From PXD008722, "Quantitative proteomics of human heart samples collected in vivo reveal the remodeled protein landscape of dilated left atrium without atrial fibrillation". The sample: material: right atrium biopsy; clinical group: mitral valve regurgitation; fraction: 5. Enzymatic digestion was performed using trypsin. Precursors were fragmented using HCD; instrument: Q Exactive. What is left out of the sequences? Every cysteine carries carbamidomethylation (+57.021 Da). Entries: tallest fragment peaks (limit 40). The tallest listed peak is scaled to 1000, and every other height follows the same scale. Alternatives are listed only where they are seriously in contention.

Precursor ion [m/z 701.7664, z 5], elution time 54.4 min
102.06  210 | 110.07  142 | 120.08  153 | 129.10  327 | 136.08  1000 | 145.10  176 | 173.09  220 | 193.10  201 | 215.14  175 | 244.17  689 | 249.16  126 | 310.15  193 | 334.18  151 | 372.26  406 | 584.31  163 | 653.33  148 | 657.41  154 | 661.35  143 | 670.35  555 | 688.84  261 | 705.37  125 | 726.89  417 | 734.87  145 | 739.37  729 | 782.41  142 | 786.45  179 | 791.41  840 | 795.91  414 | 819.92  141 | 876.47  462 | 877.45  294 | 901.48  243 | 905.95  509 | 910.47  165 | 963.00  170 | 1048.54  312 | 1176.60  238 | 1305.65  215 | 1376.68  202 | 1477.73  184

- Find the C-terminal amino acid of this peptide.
  K (lysine).

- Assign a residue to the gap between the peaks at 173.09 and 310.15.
  Spacing 137.06 -> histidine (H), residue mass 137.06.

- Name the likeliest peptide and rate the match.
  TAHKNGSTLKETAIELGYLTAEQFDEWVKPK
P(correct): 0.99

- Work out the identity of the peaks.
  102.06: immonium E; 110.07: immonium H; 120.08: immonium F; 129.10: y1-H2O+; 136.08: immonium Y; 145.10: a2+; 173.09: b2+; 215.14: internal TL; 244.17: y2+; 310.15: b3+; 334.18: internal LGY; 372.26: y3+; 584.31: b11++; 653.33: y10++; 657.41: y5+; 661.35: b13-H2O++; 670.35: b13++; 688.84: y11++; 726.89: b14++; 739.37: y12++; 782.41: b15-H2O++; 786.45: y6+; 791.41: b15++; 795.91: y13++; 876.47: b17++; 877.45: y14++; 901.48: y7+; 905.95: y15++; 910.47: b9+; 1048.54: y8+; 1176.60: y9+; 1305.65: y10+; 1376.68: y11+; 1477.73: y12+